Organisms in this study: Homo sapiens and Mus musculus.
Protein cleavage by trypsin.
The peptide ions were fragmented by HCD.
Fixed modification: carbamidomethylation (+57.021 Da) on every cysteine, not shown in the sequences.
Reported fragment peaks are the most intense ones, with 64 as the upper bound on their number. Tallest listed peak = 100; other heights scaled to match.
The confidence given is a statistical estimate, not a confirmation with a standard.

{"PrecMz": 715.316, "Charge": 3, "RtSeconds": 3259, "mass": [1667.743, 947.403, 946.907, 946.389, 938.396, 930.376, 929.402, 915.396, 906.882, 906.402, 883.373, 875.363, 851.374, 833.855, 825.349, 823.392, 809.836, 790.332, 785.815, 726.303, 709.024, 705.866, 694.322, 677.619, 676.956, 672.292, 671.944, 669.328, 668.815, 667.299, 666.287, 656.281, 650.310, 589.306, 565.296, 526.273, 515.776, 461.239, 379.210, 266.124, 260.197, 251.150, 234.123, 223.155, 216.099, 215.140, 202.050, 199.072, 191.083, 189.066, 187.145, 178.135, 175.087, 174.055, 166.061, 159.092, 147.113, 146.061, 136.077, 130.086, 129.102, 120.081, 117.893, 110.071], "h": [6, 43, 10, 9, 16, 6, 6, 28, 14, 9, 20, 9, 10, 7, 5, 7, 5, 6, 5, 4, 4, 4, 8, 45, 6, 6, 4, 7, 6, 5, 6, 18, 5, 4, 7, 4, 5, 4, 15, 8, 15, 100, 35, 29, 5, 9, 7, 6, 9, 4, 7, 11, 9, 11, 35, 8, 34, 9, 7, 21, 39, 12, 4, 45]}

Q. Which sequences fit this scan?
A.
1. LHQFFRDM(ox)DDEESW(diox)IK (probable, 90%)

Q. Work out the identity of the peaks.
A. imm H 110.07 | imm F 120.08 | y1-H2O+ 129.10 | y1-NH3+ 130.09 | y1+ 147.11 | imm W 159.09 | a2+ 223.16 | b2+ 251.15 | y2+ 260.20 | int HQ 266.12 | b3+ 379.21 | y3-NH3+ 461.24 | b4+ 526.27 | y4+ 565.30 | y15+++ 677.62 | b12++ 790.33 | y12++ 809.84 | y6+ 823.39 | b13++ 833.86 | y13-CH4SO++ 851.37 | y13++ 883.37 | y7+ 938.40 | y14++ 947.40